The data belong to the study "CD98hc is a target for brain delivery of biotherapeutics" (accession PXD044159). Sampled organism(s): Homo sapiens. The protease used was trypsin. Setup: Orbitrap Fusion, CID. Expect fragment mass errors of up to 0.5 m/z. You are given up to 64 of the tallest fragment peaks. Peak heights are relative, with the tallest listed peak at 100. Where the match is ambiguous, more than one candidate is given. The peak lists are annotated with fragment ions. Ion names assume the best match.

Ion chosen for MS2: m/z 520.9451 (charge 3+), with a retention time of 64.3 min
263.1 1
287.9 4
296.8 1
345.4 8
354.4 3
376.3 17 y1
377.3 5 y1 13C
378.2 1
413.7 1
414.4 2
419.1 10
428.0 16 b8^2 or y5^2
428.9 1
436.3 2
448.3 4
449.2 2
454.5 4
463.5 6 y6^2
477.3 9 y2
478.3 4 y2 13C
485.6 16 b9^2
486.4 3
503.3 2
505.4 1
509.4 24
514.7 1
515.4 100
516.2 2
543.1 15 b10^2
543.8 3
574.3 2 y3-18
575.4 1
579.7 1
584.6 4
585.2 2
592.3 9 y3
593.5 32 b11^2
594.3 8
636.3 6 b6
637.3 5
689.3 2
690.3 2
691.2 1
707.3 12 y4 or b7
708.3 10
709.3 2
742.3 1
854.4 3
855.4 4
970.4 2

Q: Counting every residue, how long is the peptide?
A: A total of 12 residues.

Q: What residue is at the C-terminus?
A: K, lysine.

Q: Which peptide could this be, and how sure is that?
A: NSHIAIAFDDTK[TMT6plex] (very high)